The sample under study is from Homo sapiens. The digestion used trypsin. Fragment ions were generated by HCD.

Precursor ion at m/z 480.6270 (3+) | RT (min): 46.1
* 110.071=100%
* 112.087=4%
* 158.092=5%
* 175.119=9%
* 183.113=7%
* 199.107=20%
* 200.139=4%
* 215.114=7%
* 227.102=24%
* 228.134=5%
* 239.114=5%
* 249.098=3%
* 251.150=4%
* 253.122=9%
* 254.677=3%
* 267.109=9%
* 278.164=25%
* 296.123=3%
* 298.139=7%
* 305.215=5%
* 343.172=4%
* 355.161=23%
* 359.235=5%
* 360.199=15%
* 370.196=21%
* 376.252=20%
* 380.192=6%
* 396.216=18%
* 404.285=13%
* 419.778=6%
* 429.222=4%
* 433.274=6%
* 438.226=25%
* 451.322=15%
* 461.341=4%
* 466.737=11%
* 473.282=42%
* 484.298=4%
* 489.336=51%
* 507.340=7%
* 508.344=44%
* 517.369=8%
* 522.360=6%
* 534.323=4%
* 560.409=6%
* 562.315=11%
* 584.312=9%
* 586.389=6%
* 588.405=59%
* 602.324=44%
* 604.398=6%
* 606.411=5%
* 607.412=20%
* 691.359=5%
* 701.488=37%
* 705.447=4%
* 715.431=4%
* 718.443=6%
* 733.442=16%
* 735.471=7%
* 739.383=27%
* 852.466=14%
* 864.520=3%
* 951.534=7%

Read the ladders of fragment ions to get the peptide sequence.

In neutral form, the 3+ precursor at m/z 480.6270 has a mass of 1438.859 Da.

Starting from water plus a proton (19.018), the y series reads from the C-terminus:
y1 175.119: +156.101 = R
y? 360.199: +185.080 = a gap, perhaps A + N, or G + Q
y? 473.282: +113.083 = L/I
y? 602.324: +129.042 = E
y? 739.383: +137.059 = H
y? 852.466: +113.083 = L/I
y? 951.534: +99.068 = V
What is left from the last y ion to MH+: 488.33 = a gap, perhaps A + L/I, after taking off the terminal +304.21

b series from the N-terminal end, starting value H+ (1.007):
b1 376.252: +375.245 = A with the terminal +304.21
b2 489.336: +113.084 = L/I
b3 588.405: +99.069 = V
b4 701.488: +113.083 = L/I

Partial sequence: [TMTpro]-ALVLHEL[185.080]R. Leu and Ile weigh the same, so both are written L.

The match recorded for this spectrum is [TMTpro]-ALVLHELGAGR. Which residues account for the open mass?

GAG accounts for the 185.080 gap (calc. 185.080).
Calculated mass 1438.858 Da; observed 1438.859 Da.

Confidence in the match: confident, 99%
Fragment annotation:
| m/z | ion |
|---|---|
| 175.12 | y1 |
| 360.20 | y4 |
| 473.28 | y5 |
| 602.32 | y6 |
| 739.38 | y7 |
| 370.20 | y7^2 |
| 852.47 | y8 |
| 951.53 | y9 |
| 376.25 | b1 |
| 489.34 | b2 |
| 588.41 | b3 |
| 701.49 | b4 |
| 419.78 | b5^2 |
| 484.30 | b6^2 |
| 158.09 | y1-NH3 |
| 215.11 | y2-NH3 |
| 343.17 | y4-NH3 |
| 584.31 | y6-H2O |
| 461.34 | a2 |
| 560.41 | a3 |
| 239.11 | int(HE-CO) |
| 249.10 | int(HE-H2O) |
| 251.15 | int(LH) |
| 267.11 | int(HE) |
| 380.19 | int(LHE) |
| 110.07 | Imm-H |
| 112.09 | Imm-R-NH3 |
| 305.22 | cleaved tag |